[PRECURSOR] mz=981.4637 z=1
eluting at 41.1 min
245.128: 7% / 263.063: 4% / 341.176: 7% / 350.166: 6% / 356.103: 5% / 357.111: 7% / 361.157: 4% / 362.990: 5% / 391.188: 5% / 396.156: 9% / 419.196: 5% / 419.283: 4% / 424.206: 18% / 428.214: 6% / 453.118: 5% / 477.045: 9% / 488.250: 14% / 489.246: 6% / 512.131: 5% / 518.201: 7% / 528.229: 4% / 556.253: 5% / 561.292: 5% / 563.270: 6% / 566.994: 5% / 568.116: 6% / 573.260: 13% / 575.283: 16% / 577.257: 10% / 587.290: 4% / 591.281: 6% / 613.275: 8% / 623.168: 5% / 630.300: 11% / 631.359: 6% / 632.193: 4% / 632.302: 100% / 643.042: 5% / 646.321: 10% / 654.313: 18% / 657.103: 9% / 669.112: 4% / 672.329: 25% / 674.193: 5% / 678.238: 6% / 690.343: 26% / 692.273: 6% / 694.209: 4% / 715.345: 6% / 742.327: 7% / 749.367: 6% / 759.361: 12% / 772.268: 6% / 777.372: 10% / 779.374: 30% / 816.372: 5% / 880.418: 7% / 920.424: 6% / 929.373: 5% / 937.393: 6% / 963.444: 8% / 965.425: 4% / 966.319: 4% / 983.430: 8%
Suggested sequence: TTFPSGVSW, probability 99%
Chemical formula: C46H64N10O14 | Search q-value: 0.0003 | Protein match: Sodium-dependent glucose transporter 1 (MFSD4B, Q5TF39) | Residues: 335-343 | Taxon: Homo sapiens | Neutral mass: 980.456 Da | Order not fixed by the main ion series: P4-G6
Fragment matches:
245.128: 7% internal FP / 263.063: 4% ? / 341.176: 7% internal PSGV / 350.166: 6% b3 / 356.103: 5% ? / 357.111: 7% ? / 361.157: 4% ? / 362.990: 5% ? / 391.188: 5% y3 / 396.156: 9% ? / 419.196: 5% ? / 419.283: 4% ? / 424.206: 18% ? / 428.214: 6% internal PSGVS / 453.118: 5% ? / 477.045: 9% ? / 488.250: 14% ? / 489.246: 6% ? / 512.131: 5% ? / 518.201: 7% ? / 528.229: 4% ? / 556.253: 5% ? / 561.292: 5% ? / 563.270: 6% ? / 566.994: 5% ? / 568.116: 6% ? / 573.260: 13% b6-H2O / 575.283: 16% ? / 577.257: 10% ? / 587.290: 4% ? / 591.281: 6% b6 / 613.275: 8% ? / 623.168: 5% ? / 630.300: 11% ? / 631.359: 6% ? / 632.193: 4% ? / 632.302: 100% y6 / 643.042: 5% ? / 646.321: 10% ? / 654.313: 18% ? / 657.103: 9% ? / 669.112: 4% ? / 672.329: 25% b7-H2O / 674.193: 5% ? / 678.238: 6% ? / 690.343: 26% b7 / 692.273: 6% ? / 694.209: 4% ? / 715.345: 6% ? / 742.327: 7% ? / 749.367: 6% ? / 759.361: 12% b8-H2O / 772.268: 6% ? / 777.372: 10% b8 / 779.374: 30% y7 / 816.372: 5% ? / 880.418: 7% y8 / 920.424: 6% ? / 929.373: 5% ? / 937.393: 6% ? / 963.444: 8% precursor-H2O / 965.425: 4% ? / 966.319: 4% ? / 983.430: 8% ?

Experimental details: Derived from Homo sapiens. Experimental condition: material: pleural effusion cells; clinical group: epithelioid malignant pleural mesothelioma; extract: HLA class I peptides (W6/32 immunoprecipitation). Protease digestion: not performed. Source instrument: Bruker Daltonics timsTOF series.